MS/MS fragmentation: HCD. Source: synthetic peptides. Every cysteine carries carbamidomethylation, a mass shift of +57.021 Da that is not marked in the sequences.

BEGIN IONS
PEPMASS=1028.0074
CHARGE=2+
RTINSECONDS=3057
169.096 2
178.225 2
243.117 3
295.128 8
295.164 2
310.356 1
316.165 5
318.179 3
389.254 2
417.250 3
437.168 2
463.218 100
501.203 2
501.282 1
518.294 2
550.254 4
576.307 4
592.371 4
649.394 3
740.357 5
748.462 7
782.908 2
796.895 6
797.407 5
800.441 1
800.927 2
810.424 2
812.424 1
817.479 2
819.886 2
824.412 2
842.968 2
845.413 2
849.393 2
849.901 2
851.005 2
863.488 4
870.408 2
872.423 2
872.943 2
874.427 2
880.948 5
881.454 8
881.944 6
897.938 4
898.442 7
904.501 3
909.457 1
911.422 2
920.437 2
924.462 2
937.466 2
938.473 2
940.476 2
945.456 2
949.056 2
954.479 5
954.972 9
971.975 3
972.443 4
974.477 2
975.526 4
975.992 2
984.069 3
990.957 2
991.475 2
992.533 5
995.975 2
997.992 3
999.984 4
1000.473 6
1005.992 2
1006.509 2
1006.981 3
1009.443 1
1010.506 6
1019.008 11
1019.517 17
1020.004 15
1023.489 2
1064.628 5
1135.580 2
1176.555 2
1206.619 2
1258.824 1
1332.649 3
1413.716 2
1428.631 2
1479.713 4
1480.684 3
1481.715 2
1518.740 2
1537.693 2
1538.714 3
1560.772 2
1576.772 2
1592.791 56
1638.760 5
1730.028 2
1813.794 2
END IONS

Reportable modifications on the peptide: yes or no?
No, there is none to report.

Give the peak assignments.
m/z 295.128: y2+ +FE
m/z 463.218: y4+ +PA
m/z 576.307: y5+ +I
m/z 817.479: y7+ +KL
m/z 904.501: y8+ +S
m/z 1135.580: y10+ +AC
m/z 1206.619: y11+ +A
m/z 1480.684: y13+ +NC
m/z 1537.693: y14+ +G
m/z 1638.760: y15+ +T
m/z 819.886: y15++
m/z 897.938: y17++ +GV
m/z 318.179: b3+ +LFG
m/z 417.250: b4+ +V
m/z 518.294: b5+ +T
m/z 849.393: b8+ +GNC
m/z 920.437: b9+ +A
m/z 991.475: b10+ +A
m/z 1479.713: b14+
m/z 740.357: b14++
m/z 1592.791: b15+ +I
m/z 796.895: b15++
m/z 845.413: b16++ +P
m/z 880.948: b17++ +A
m/z 954.479: b18++ +F
m/z 800.441: y7-NH3+
m/z 872.423: b17-NH3++
m/z 945.456: b18-H2O++
m/z 389.254: a4+
m/z 1019.008: p-H2O++
m/z 169.096: int(PA)
m/z 316.165: int(PAF)
m/z 881.454: b17++ iso1
m/z 898.442: y17++ iso1
m/z 954.972: b18++ iso1
m/z 1019.517: p-H2O++ iso1

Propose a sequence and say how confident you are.
LFGVTGNCAACSKLIPAFE (prob. 99%)

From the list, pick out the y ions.
y2, y4, y5, y7, y8, y10, y11, y13, y14, y15 and y17.

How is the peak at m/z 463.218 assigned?
At m/z 463.218: y4+, corresponding to the last 4 residues (PAFE), charge 1+.

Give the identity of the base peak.
Peak at m/z 463.218, assigned y4+: the last 4 residues (PAFE), charge 1+.